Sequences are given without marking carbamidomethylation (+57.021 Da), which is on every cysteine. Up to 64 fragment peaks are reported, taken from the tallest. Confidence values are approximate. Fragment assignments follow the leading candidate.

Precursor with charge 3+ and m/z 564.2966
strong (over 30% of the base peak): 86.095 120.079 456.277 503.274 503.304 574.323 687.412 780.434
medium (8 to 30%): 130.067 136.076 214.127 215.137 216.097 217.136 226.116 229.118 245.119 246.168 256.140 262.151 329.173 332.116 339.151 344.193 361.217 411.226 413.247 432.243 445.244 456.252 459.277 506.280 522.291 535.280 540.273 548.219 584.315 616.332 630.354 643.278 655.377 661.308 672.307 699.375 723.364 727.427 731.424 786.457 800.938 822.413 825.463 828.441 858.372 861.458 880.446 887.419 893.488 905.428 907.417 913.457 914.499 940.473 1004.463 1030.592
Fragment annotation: 262.151 -> y2 | 361.217 -> y3 | 503.304 -> y5 | 574.323 -> y6 | 687.412 -> y7 | 1030.592 -> y10 | 216.097 -> b2 | 548.219 -> b5 | 661.308 -> b6 | 905.428 -> b8 | 344.193 -> y3-NH3 | 643.278 -> b6-H2O | 887.419 -> b8-H2O | 86.095 -> L/I immonium | 120.079 -> F immonium
Potential peptides:
1. SQTACLPFVLAAAVSR, confident, 99%
Modified residues: only the fixed ones | Monoisotopic mass: 1689.8872 Da | Mass error: -11.4 ppm | Explained intensity: 33% | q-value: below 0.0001 | Protein match: Histone-lysine N-methyltransferase EHMT1 (EHMT1, Q9H9B1) | Neutral mass: 1689.868 Da | Order taken from the database: S1-Q2, T3-C5, P7-F8, S15-R16

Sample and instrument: Species: Homo sapiens. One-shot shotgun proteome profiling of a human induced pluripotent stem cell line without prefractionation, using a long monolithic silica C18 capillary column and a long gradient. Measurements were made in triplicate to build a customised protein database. Conditions of this sample: strain: 201B7 induced pluripotent stem cell line (passage 32); material: cell lysate tryptic digest. The proteins underwent trypsin digestion. The data come from TripleTOF 5600.